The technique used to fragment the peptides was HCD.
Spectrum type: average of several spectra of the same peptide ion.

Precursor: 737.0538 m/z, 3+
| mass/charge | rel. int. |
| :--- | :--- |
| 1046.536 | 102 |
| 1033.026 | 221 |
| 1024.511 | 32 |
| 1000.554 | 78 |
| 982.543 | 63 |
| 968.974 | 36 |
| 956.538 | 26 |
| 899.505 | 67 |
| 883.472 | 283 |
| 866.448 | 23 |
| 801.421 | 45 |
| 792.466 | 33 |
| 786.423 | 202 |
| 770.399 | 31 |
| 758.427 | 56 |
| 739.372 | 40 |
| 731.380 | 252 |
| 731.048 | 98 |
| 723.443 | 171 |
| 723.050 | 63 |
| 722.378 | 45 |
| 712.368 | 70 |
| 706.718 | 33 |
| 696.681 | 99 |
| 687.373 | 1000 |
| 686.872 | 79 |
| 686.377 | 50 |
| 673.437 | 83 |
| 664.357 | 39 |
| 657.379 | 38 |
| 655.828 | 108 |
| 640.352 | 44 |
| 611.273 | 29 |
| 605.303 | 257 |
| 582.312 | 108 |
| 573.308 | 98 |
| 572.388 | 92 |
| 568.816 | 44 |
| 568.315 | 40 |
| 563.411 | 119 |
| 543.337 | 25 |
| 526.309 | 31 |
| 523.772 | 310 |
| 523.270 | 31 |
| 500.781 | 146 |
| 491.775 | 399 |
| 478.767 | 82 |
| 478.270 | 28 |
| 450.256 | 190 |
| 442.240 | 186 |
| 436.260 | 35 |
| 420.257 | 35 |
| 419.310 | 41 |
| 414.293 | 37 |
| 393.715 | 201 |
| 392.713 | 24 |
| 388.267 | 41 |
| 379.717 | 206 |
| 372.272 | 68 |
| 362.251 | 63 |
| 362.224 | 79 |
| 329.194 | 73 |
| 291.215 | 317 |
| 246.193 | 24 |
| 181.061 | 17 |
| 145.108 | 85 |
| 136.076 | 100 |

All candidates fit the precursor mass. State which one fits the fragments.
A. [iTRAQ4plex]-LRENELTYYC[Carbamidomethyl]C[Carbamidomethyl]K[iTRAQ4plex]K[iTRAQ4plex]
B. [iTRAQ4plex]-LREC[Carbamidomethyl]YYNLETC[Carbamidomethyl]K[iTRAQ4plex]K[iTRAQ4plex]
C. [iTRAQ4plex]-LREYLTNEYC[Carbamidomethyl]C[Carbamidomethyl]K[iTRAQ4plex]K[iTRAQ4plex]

Answer: A ([iTRAQ4plex]-LRENELTYYC[Carbamidomethyl]C[Carbamidomethyl]K[iTRAQ4plex]K[iTRAQ4plex]). Tally of matched b and y ions: 22 for A, 7 for B and 11 for C.

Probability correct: 99%
Matched peaks: 136.08 is immonium Y, 145.11 is intact tag, 291.22 is y1, 329.19 is b4^2+, 362.22 is y3^2+, 393.72 is b5^2+, 414.29 is b2, 442.24 is y4^2+, 450.26 is b6^2+, 491.78 is b7-H2O^2+, 500.78 is b7^2+, 523.77 is y5^2+, 526.31 is b3-NH3, 543.34 is b3, 563.41 is y2, 573.31 is b8-H2O^2+, 582.31 is b8^2+, 605.30 is y6^2+, 640.35 is b4-NH3, 655.83 is y7^2+, 657.38 is b4, 712.37 is y8^2+, 723.44 is y3, 731.05 is p-H2O^3+, 731.38 is p-NH3^3+, 758.43 is a5, 786.42 is b5, 866.45 is y4-NH3, 883.47 is y4, 899.51 is b6, 982.54 is b7-H2O, 1000.55 is b7, 1046.54 is y5